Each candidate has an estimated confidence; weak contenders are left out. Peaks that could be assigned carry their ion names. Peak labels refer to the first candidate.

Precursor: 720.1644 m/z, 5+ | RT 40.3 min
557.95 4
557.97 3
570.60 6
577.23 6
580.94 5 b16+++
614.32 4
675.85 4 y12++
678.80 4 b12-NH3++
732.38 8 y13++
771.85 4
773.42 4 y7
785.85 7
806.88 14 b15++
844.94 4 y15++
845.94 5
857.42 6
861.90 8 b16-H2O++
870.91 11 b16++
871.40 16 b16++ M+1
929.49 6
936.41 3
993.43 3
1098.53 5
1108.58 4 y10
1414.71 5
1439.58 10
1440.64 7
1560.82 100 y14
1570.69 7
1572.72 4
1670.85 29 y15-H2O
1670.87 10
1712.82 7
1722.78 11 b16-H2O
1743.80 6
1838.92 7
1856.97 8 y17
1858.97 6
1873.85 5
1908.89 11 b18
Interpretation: AVNTEEDDKKDQPAAQPAQPLNQPHTIDAQAQK
Confidence: high
Could also be: -
Formula: C151H242N46O56 | Error: +9.8 ppm | Cleavages seen: 8 of 32 | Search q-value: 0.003 | Observed mass: 3595.786 Da

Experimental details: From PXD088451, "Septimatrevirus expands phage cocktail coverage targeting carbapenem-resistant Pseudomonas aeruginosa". enzyme=trypsin. The instrument in this experiment was timsTOF HT.